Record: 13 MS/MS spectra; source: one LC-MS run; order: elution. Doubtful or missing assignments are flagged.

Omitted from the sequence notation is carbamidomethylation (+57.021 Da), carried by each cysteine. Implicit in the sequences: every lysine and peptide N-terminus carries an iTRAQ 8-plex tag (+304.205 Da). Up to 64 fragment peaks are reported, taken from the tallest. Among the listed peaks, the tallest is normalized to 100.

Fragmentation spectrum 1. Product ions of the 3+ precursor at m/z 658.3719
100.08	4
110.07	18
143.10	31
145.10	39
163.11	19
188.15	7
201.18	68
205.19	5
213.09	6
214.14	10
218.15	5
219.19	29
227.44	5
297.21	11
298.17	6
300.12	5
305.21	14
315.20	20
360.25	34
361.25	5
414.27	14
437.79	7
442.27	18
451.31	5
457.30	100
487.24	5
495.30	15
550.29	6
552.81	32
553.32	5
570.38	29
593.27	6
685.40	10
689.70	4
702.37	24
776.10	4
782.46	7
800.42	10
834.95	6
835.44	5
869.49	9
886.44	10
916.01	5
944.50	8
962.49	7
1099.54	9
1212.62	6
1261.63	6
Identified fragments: no ion series assigned
Match: not identified

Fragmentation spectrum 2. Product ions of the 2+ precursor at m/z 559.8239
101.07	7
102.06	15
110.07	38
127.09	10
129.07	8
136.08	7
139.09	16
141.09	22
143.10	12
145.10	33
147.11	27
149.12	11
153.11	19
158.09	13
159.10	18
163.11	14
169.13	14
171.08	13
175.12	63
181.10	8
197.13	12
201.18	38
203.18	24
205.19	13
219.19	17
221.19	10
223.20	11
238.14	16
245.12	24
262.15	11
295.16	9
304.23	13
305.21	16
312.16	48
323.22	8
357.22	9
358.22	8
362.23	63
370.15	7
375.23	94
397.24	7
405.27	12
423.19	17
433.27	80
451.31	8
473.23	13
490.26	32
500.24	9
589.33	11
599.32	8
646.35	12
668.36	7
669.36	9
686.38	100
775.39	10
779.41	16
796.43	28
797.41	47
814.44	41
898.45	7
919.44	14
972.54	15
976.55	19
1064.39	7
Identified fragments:
101.07,immonium Q
158.09,y1-NH3+
175.12,y1+
245.12,y2-NH3+
262.15,y2+
312.16,internal PVD
357.22,y3-H2O+
375.23,y3+
405.27,a1+
433.27,b1+
473.23,y4-NH3+
490.26,y4+
589.33,y5+
668.36,y6-H2O+
669.36,y6-NH3+
686.38,y6+
Match: QPVDISR, fairly high, 95%
PTMs: only the fixed ones | Backbone bonds with an ion: 6 of 6

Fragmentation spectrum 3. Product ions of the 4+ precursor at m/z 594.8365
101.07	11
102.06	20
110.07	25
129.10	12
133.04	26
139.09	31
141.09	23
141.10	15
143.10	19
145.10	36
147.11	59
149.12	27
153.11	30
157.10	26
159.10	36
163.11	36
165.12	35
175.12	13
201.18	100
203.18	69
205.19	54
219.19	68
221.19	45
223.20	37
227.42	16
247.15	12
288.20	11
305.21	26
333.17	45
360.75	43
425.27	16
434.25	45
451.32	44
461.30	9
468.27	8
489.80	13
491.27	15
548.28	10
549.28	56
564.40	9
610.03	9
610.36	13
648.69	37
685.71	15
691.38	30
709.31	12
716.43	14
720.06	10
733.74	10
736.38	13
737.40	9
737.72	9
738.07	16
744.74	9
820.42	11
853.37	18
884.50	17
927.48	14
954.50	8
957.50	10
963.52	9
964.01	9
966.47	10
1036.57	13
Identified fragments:
102.06,immonium E
133.04,immonium C(cam)
305.21,tag ion
360.75,y3++
425.27,y4++
434.25,b1+
451.32,y1+
489.80,y5++
549.28,b2+
610.03,y10+++
610.36,y10+++ 13C
691.38,b7-NH3++
709.31,b3+
820.42,b9-NH3++
853.37,b5+
954.50,b11-H2O++
963.52,b11++
Match: EDCSGLKEELRK, fairly high, 95%
PTMs: only the fixed ones | Backbone bonds with an ion: 8 of 11

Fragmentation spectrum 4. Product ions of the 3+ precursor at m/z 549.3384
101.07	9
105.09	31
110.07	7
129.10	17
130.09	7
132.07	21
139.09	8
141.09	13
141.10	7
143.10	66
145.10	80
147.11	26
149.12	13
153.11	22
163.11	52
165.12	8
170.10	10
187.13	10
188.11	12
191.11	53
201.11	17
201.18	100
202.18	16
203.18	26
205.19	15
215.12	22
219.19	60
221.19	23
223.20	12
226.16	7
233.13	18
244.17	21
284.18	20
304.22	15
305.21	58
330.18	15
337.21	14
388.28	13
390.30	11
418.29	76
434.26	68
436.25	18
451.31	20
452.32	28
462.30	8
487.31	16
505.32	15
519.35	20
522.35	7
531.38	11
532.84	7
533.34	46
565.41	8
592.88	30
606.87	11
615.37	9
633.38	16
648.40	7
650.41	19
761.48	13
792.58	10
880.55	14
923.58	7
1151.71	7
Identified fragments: no ion series assigned
Match: no confident match

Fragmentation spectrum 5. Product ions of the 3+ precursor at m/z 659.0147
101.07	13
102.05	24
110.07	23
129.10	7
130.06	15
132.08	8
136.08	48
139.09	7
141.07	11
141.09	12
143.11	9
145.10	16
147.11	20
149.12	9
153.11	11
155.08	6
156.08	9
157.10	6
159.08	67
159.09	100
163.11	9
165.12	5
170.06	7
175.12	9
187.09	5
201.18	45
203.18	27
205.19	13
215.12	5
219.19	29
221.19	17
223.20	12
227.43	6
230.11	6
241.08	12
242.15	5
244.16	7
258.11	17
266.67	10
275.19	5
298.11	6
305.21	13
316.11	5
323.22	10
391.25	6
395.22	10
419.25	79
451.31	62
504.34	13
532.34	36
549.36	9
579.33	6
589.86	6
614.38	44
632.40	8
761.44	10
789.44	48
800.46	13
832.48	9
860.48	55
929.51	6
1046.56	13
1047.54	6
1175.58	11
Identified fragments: no ion series assigned
Match: no peptide assigned

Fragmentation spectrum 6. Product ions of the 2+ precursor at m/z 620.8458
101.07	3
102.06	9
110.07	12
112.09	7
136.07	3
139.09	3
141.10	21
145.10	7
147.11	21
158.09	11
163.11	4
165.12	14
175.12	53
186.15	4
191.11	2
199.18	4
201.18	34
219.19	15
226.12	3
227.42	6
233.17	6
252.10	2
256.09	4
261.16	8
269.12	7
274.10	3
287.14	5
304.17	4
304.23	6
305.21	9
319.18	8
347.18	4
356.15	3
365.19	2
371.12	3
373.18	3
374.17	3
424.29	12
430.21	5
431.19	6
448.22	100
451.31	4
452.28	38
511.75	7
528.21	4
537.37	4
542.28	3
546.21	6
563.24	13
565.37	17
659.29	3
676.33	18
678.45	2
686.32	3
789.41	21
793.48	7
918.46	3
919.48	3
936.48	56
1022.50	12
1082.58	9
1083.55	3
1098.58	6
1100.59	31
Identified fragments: no ion series assigned
Match: no peptide assigned

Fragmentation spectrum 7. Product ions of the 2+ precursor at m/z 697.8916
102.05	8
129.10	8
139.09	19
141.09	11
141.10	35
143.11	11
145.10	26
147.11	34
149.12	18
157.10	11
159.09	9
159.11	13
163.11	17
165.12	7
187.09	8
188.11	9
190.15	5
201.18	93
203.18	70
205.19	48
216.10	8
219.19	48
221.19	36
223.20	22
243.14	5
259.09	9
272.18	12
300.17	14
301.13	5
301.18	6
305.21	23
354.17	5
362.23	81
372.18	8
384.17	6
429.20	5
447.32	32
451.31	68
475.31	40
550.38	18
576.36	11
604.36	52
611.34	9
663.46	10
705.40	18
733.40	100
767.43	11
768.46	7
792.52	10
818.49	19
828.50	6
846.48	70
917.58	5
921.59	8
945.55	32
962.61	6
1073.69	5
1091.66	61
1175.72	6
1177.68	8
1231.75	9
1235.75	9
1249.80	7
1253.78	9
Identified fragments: no ion series assigned
Match: none found

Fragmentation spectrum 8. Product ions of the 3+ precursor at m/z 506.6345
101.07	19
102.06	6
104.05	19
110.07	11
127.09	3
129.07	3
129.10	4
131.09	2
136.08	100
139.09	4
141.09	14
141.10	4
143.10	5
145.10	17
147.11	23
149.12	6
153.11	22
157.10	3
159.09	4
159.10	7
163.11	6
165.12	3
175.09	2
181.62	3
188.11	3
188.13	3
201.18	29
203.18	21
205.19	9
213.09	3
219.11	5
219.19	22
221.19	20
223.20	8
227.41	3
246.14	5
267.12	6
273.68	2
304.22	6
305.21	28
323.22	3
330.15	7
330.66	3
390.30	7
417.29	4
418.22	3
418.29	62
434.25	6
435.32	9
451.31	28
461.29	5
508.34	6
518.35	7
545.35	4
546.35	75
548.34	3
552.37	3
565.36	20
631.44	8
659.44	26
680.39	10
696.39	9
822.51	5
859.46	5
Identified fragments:
101.07,immonium Q
104.05,immonium M
136.08,immonium Y
305.21,tag ion
390.30,a1+
418.29,b1+
451.31,y1+
518.35,a2+
546.35,b2+
548.34,y2-NH3+
565.36,y2+
631.44,a3+
659.44,b3+
696.39,y3+
822.51,b4+
859.46,y4+
Match: LQIYMNK, fairly high, 95%
PTMs: only the fixed ones | Backbone bonds with an ion: 6 of 6

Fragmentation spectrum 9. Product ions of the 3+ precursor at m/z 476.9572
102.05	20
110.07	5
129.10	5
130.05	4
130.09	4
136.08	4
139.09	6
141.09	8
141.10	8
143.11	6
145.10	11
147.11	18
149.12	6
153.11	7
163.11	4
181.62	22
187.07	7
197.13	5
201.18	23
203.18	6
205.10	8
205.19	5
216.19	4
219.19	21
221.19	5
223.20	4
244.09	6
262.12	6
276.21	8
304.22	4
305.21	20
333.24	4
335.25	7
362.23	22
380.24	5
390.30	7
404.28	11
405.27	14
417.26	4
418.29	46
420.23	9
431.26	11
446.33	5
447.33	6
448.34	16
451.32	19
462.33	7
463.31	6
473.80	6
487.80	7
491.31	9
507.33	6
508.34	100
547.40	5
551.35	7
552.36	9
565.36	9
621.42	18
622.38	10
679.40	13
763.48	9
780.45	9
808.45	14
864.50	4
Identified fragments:
102.05,immonium E
305.21,tag ion
390.30,a1+
418.29,b1+
451.32,y1+
491.31,y2-NH3+
508.34,y2+
565.36,b2+
621.42,y3+
780.45,a4+
808.45,b4+
864.50,y5+
Match: LFENIGK, medium, 75%

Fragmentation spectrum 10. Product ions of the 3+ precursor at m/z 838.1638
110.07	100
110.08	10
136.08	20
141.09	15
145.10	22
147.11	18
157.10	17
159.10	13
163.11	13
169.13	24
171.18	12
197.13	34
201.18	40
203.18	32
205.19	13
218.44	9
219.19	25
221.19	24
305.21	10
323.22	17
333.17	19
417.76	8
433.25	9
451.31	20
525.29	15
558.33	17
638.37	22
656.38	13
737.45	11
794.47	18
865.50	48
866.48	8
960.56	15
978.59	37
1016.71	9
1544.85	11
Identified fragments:
110.07,immonium H
136.08,immonium Y
157.10,internal VG
169.13,internal PV-CO
197.13,internal PV
305.21,tag ion
451.31,y1+
525.29,b2+
558.33,b8++
638.37,b3+
656.38,b10++
737.45,b4+
794.47,b5+
865.50,b6+
960.56,y6+
978.59,b7+
Match: GYIVGAIHPVIQPVGQQK, high, 99%
PTMs: only the fixed ones | Backbone bonds with an ion: 10 of 17

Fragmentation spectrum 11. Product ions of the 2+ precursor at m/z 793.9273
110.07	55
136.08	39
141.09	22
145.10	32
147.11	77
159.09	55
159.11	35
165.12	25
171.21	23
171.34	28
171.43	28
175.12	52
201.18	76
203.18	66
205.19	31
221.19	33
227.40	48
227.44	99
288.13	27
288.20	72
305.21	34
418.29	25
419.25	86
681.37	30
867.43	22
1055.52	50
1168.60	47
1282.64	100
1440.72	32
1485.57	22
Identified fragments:
136.08,immonium Y
159.09,immonium W
175.12,y1+
288.20,y2+
419.25,b1+
681.37,y5+
867.43,y6+
1055.52,y8+
1168.60,y9+
1282.64,b8-NH3+
Match: NLSTWYTELR, fairly high, 85%
PTMs: only the fixed ones | Backbone bonds with an ion: 6 of 9

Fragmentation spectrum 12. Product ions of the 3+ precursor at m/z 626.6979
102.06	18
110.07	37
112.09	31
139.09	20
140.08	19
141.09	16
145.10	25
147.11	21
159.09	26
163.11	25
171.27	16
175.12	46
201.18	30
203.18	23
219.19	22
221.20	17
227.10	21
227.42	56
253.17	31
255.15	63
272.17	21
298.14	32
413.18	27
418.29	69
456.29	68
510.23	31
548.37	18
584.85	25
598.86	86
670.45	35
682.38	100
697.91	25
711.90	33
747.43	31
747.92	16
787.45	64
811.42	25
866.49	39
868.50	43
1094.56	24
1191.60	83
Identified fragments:
102.06,immonium E
112.09,immonium R-NH3
159.09,immonium W
175.12,y1+
227.10,internal EP
255.15,y2-NH3+
272.17,y2+
298.14,internal PEA
413.18,internal PWE
418.29,b1+
456.29,y4+
510.23,internal PPWE
598.86,b7++
670.45,b3-NH3+
682.38,y6+
711.90,b9++
747.43,b10++
811.42,y7+
1094.56,y9+
1191.60,y10+
Match: LLRPPWEPEALPR, high, 99%
PTMs: only the fixed ones | Backbone bonds with an ion: 9 of 12

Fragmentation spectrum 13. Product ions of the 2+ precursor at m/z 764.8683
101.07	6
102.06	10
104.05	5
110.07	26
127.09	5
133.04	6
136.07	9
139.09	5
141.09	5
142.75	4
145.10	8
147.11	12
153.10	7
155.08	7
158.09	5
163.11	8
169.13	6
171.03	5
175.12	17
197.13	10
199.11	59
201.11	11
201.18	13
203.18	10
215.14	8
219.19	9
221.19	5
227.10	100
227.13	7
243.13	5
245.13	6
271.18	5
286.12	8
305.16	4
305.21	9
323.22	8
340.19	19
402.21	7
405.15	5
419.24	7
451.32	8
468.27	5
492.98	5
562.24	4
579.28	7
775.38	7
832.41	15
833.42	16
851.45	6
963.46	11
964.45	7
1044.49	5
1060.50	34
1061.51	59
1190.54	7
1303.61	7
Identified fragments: no ion series assigned
Match: no confident match

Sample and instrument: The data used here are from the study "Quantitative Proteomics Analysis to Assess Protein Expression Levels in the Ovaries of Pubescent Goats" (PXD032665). This sample is of Capra hircus origin. The study compares ovarian protein abundance between prepubertal and pubertal goats of an indigenous breed to find proteins linked to puberty onset. Left ovaries from three prepubertal and three pubertal goats were labelled with iTRAQ, pooled and analysed together by LC-MS/MS. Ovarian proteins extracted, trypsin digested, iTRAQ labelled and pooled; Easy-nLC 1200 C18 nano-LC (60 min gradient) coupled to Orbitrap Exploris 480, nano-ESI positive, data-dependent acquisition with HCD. Experimental condition: strain: Anhui white goat; material: ovary; itraq mix: prepubertal and pubertal ovaries. Enzyme used for proteolysis: trypsin.